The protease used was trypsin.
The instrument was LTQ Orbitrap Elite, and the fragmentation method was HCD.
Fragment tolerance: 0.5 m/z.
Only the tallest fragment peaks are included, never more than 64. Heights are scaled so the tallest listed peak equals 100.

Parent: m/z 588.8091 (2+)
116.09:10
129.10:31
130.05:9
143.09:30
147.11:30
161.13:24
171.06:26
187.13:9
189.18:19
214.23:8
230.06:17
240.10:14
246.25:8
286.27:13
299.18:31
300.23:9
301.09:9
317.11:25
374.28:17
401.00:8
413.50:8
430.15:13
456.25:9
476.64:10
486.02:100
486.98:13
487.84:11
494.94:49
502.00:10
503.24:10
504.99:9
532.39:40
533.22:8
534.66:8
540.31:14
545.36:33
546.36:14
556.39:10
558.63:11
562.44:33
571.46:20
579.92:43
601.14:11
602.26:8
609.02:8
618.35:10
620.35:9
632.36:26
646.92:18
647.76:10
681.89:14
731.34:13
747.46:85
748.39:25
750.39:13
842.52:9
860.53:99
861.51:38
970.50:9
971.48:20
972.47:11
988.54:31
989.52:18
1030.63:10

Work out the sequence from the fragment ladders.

With m/z 588.8091 and charge 2+, the precursor has a neutral mass of 1175.604 Da.

In the y series, reading runs from the C-terminus and begins at water plus a proton (19.018):
y1 147.11: +128.09 = K/Q
y2 246.25: +99.14 = V
y3 374.28: +128.03 = K/Q
y5 632.36: +258.08 = a mass that would fit E + E
y6 747.46: +115.10 = D
y7 860.53: +113.07 = L/I
y8 988.54: +128.01 = K/Q
From the final y ion to the whole peptide (MH+): 188.07 = tentatively G + M, or S + T, order unknown

b ladder, starting at 1.007 for a proton, read from the N-terminus:
b2 189.18: +188.17 = tentatively G + M, or S + T, order unknown
b3 317.11: +127.93 = K/Q
b4 430.15: +113.04 = L/I
b? 1030.63: +600.48 = a stretch that the mass alone does not identify
The gap from the last b ion to the whole peptide (MH+, less water) is 127.97, which corresponds to K/Q

Combined: (188.17 Da)(K/Q)LD(258.08 Da)(K/Q)V(K/Q). These steps give only the mass of each gap. L stands for leucine or isoleucine, which have the same mass.

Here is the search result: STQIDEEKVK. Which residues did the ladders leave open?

The gap of 188.17 is ST, calculated 188.080.
The gap of 258.08 is EE, calculated 258.085.
Peptide mass: 1175.603 Da (calculated).

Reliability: confident, 99%
Fragment ions:
mz,ion
129.10,y1-18
147.11,y1
161.13,a2
171.06,b2-18
189.18,b2
246.25,y2
299.18,b3-18
317.11,b3
374.28,y3
430.15,b4
494.94,y8^2
545.36,b5 or y9^2
579.92,parent-18^2
632.36,y5
747.46,y6
748.39,y6 M+1
860.53,y7
861.51,y7 M+1
970.50,y8-18
971.48,y8-17
972.47,y8-17 M+1
988.54,y8
989.52,y8 M+1
1030.63,b9